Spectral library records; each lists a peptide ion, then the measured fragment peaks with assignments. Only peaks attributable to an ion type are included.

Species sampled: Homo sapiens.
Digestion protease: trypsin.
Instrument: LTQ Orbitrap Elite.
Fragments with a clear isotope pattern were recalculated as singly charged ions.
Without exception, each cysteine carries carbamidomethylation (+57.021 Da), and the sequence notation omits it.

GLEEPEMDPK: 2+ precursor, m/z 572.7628
(129.102 228) y1-H2O
(130.086 50) y1-NH3
(143.118 793) a2
(147.113 131) y1
(171.113 417) b2
(199.108 42) EP-CO internal
(213.088 77) DP internal
(226.156 109) y2-H2O
(227.104 62) EP internal
(231.099 63) EE-CO internal
(241.083 87) EE-H2O internal
(244.166 999) y2
(259.093 147) EE internal
(300.155 181) b3
(358.668 68) y6++
(473.169 477) PEMD internal
(490.228 49) y4
(716.327 778) y6
(786.326 42) b7
(845.373 127) y7
(974.413 206) y8
Estimated probability: 0.99